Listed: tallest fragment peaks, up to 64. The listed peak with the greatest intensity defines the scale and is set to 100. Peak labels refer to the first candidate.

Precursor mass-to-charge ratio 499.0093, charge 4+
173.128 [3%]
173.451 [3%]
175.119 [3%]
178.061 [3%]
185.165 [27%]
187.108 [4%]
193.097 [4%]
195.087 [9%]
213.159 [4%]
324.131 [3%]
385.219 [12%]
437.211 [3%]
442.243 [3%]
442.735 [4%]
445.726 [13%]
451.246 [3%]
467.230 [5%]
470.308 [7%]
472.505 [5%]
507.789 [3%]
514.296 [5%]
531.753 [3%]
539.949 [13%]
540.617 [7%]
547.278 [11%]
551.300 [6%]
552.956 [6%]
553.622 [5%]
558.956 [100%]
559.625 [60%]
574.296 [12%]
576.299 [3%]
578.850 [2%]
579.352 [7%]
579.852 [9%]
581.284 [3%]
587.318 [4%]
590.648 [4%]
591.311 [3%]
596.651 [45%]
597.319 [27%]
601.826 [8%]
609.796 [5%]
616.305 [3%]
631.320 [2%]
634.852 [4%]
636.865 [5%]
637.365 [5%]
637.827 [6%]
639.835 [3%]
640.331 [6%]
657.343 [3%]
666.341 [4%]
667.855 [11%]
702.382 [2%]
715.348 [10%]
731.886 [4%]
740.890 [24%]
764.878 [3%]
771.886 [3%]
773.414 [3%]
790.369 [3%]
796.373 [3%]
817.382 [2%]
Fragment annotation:
| m/z | ion |
|---|---|
| 175.119 | y1 |
| 574.296 | y5 |
| 702.382 | y6 |
| 773.414 | y7 |
| 451.246 | y8^2+ |
| 507.789 | y9^2+ |
| 551.300 | y10^2+ |
| 601.826 | y11^2+ |
| 666.341 | y12^2+ |
| 539.949 | b15^3+ |
| 442.243 | y8-H2O^2+ |
| 442.735 | y8-NH3^2+ |
| 657.343 | y12-H2O^2+ |
Peptide candidates:
1. DSKPSFETSIQAKPTSNR (good, 90%)
Explained intensity: 12%
Bonds covered: 10 of 17
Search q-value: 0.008
Protein match: Translation initiation factor IF-2 (infB, A0ABV1D8T9)
Species: Enterocloster hominis
Neutral mass: 1992.008 Da
Order not shown by the fragments: D1-F6, P14-T15, S16-N17

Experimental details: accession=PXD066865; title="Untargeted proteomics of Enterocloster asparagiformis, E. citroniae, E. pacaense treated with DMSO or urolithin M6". Sample conditions: material: cell lysate; treatment: vehicle (DMSO); time: 4 h. Digestion enzyme: trypsin. Measurements were performed with Orbitrap Fusion as the instrument.